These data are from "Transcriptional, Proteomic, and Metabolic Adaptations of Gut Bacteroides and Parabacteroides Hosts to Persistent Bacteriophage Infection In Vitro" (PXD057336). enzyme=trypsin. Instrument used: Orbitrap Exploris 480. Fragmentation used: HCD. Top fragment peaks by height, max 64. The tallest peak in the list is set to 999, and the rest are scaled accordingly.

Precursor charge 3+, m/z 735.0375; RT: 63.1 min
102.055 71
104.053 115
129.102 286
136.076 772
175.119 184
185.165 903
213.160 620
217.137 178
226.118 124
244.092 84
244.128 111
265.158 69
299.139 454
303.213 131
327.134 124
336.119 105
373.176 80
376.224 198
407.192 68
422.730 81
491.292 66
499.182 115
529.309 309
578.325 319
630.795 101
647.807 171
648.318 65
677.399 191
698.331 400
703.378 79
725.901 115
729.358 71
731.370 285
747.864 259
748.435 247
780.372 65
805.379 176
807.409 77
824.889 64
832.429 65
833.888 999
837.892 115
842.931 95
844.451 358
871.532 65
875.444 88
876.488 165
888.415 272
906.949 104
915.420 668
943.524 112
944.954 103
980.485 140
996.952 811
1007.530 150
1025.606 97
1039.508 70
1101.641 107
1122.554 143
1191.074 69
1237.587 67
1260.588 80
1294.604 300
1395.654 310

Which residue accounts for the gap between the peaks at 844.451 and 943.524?
The match is valine (V): gap 99.073, residue mass 99.068.

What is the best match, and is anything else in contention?
DKFQAINEANEVLSDPEKR, 99%

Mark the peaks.
175.119 -> y1 +R, 303.213 -> y2 +K, 529.309 -> y4 +PE, 265.158 -> y4 2+, 731.370 -> y6 +SD, 844.451 -> y7 +L, 422.730 -> y7 2+, 943.524 -> y8 +V, 807.409 -> y14 2+, 842.931 -> y15 2+ +A, 906.949 -> y16 2+ +Q, 980.485 -> y17 2+ +F, 244.128 -> b2 +DK, 703.378 -> b6, 1260.588 -> b11, 630.795 -> b11 2+, 226.118 -> b2-H2O, 729.358 -> parent-NH3 3+, 102.055 -> immonium E

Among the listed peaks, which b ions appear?
b2, b6 and b11.

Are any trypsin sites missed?
The missed-cleavage count is 2, with no cut after K2 and K18.

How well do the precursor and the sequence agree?
Theoretical m/z 735.0378; mass error -0.5 ppm.

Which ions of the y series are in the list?
y1, y2, y4, y6, y7, y8, y14, y15, y16 and y17.